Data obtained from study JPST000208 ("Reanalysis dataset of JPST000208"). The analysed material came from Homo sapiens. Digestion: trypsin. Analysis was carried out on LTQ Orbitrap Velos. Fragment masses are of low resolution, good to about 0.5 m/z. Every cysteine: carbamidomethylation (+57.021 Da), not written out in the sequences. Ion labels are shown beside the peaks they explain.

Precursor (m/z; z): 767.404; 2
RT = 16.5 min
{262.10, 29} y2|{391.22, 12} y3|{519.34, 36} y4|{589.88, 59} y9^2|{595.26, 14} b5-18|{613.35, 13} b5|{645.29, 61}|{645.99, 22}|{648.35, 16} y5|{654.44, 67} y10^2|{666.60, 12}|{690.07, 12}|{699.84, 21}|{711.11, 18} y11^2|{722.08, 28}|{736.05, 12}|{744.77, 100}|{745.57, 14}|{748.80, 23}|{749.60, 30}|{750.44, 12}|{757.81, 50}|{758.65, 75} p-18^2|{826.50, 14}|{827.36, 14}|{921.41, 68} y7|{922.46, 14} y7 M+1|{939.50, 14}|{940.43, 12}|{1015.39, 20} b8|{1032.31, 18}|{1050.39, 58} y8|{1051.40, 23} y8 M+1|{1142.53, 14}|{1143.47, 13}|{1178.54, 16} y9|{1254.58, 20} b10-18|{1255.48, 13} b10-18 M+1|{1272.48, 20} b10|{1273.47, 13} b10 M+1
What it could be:
- LIEKECLEKESR: 0.99
Modified residues: only the fixed ones
Chemical formula: C64H112N18O23S
Explained intensity: 55%
Organism: Homo sapiens
Precursor neutral mass: 1532.793 Da